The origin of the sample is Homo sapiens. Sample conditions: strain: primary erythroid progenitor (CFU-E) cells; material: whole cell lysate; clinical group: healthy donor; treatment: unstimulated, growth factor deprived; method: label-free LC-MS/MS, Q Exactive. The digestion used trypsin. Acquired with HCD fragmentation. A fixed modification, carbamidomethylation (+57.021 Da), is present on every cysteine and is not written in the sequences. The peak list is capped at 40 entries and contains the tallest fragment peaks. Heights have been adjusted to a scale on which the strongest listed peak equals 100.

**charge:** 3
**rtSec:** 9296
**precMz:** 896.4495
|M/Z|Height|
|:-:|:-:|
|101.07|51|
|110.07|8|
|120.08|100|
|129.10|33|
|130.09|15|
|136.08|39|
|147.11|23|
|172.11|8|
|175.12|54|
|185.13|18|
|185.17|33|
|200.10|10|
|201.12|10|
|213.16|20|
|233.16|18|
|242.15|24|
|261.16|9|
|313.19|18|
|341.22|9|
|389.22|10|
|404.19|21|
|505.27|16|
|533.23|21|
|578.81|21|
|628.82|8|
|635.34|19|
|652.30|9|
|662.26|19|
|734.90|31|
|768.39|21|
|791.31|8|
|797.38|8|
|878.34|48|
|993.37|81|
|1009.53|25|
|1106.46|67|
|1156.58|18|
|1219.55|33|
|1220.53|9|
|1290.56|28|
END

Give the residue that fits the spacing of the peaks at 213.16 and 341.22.
The interval measures 128.06 and matches glutamine (Q), residue mass 128.06.

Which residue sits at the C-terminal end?
Arginine (R)

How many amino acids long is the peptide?
A total of 25 residues.

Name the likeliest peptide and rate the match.
LVQGGGAANLQFIQALLDSEEENDR
Probability: 99%

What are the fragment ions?
101.07 immonium Q, 120.08 immonium F, 172.11 int QA-CO, 175.12 y1, 185.13 int AL, 185.17 a2, 200.10 int QA, 213.16 b2, 233.16 int FI-CO, 242.15 int LQ, 261.16 int FI, 313.19 int IQA, 341.22 b3, 389.22 int LQF, 404.19 y3, 533.23 y4, 662.26 y5, 768.39 b9, 791.31 y6, 878.34 y7, 993.37 y8, 1009.53 b11, 1106.46 y9, 1219.55 y10, 1290.56 y11

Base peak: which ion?
mz=120.08; ion=immonium F; description=the immonium ion of phenylalanine